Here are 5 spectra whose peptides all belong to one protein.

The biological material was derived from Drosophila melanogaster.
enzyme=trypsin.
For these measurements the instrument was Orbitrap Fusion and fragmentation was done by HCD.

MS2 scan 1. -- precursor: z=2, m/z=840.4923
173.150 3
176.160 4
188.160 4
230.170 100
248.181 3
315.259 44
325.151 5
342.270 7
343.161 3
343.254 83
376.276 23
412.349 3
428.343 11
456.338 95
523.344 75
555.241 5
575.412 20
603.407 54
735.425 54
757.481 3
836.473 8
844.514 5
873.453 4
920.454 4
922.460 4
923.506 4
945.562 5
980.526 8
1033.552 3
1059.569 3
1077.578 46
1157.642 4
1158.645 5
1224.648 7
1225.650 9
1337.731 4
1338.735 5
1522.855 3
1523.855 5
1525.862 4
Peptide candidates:
1. (tmt)-ILFPGSTPDFK(tmt)	confident
Peak labels:
mz,ion
376.276,y1 +K(tmt)
523.344,y2 +F
735.425,y4 +PD
836.473,y5 +T
923.506,y6 +S
980.526,y7 +G
1077.578,y8 +P
1224.648,y9 +F
1337.731,y10 +L
343.254,b1 +(tmt)-I
456.338,b2 +L
603.407,b3 +F
757.481,b5 +PG
844.514,b6 +S
945.562,b7 +T
1157.642,b9 +PD
1059.569,y8-H2O
315.259,a1
428.343,a2
575.412,a3
343.161,internal-PGST
555.241,internal-PGSTPD
230.170,cleaved tag
1158.645,b9 M+1
1225.650,y9 M+1
1338.735,y10 M+1

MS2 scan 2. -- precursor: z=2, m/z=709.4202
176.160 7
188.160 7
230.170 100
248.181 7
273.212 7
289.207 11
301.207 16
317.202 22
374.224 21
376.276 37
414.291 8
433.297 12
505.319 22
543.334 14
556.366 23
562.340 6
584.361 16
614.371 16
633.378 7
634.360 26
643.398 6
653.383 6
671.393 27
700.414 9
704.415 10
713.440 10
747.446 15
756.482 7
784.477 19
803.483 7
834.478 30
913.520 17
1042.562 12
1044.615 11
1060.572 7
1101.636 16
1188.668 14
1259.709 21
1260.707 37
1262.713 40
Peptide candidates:
1. (tmt)-SGPISIEEK(tmt)	confident
Peak labels:
mz,ion
376.276,y1 +K(tmt)
505.319,y2 +E
634.360,y3 +E
747.446,y4 +I
834.478,y5 +S
1044.615,y7 +PI
1101.636,y8 +G
317.202,b1 +(tmt)-S
374.224,b2 +G
584.361,b4 +PI
671.393,b5 +S
784.477,b6 +I
913.520,b7 +E
1042.562,b8 +E
653.383,b5-H2O
289.207,a1
556.366,a4
643.398,a5
756.482,a6
700.414,p-H2O++
230.170,cleaved tag

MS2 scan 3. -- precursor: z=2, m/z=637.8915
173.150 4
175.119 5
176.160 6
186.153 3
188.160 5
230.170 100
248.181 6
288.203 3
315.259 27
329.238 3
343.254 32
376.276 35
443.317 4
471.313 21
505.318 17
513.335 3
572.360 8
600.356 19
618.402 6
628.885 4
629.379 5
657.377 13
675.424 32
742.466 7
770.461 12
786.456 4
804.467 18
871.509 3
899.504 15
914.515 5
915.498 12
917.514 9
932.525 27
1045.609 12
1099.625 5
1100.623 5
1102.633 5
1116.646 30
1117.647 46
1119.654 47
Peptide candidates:
1. (tmt)-IQEGLEK(tmt)	confident
Peak labels:
mz,ion
376.276,y1 +K(tmt)
505.318,y2 +E
618.402,y3 +L
675.424,y4 +G
804.467,y5 +E
932.525,y6 +Q
343.254,b1 +(tmt)-I
471.313,b2 +Q
600.356,b3 +E
657.377,b4 +G
770.461,b5 +L
899.504,b6 +E
786.456,y5-H2O
914.515,y6-H2O
915.498,y6-NH3
315.259,a1
443.317,a2
572.360,a3
742.466,a5
871.509,a6
628.885,p-H2O++
629.379,p-NH3++
230.170,cleaved tag

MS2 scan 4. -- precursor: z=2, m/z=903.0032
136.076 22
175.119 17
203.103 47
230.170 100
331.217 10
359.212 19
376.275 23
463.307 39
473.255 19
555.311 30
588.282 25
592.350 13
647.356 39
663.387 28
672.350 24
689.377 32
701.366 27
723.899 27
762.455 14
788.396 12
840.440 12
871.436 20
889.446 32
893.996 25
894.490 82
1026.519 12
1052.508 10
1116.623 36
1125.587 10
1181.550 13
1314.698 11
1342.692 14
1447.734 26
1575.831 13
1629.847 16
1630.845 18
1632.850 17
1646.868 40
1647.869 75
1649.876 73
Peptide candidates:
1. (tmt)-ESSRPAWVAESK(tmt)	confident
Peak labels:
mz,ion
376.275,y1 +K(tmt)
463.307,y2 +S
592.350,y3 +E
663.387,y4 +A
762.455,y5 +V
1116.623,y8 +PAW
723.899,y11++ +SSR
359.212,b1 +(tmt)-E
689.377,b4 +SSR
1342.692,b10
672.350,b4-NH3
840.440,b6-NH3
1026.519,b7-NH3
1125.587,b8-NH3
331.217,a1
1314.698,a10
893.996,p-H2O++
894.490,p-NH3++
230.170,cleaved tag

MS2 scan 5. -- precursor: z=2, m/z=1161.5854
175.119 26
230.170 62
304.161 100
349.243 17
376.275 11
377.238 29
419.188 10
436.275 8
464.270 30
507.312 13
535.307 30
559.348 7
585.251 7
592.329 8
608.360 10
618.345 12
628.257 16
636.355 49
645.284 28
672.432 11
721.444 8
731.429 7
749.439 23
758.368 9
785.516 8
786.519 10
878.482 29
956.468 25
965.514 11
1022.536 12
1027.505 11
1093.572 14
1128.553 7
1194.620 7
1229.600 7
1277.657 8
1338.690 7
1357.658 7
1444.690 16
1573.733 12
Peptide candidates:
1. (tmt)-FSATIESGATTAPTLPEDER	confident
Peak labels:
mz,ion
175.119,y1 +R
304.161,y2 +E
419.188,y3 +D
645.284,y5 +PE
758.368,y6 +L
956.468,y8 +PT
1027.505,y9 +A
1128.553,y10 +T
1229.600,y11 +T
1357.658,y13 +GA
1444.690,y14 +S
1573.733,y15 +E
377.238,b1 +(tmt)-F
464.270,b2 +S
535.307,b3 +A
636.355,b4 +T
749.439,b5 +I
878.482,b6 +E
965.514,b7 +S
1022.536,b8 +G
1093.572,b9 +A
1194.620,b10 +T
628.257,y5-NH3
618.345,b4-H2O
731.429,b5-H2O
1277.657,b11-H2O
349.243,a1
436.275,a2
507.312,a3
608.360,a4
721.444,a5
230.170,cleaved tag

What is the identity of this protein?
Microtubule-associated protein futsch (futsch, Q9W596).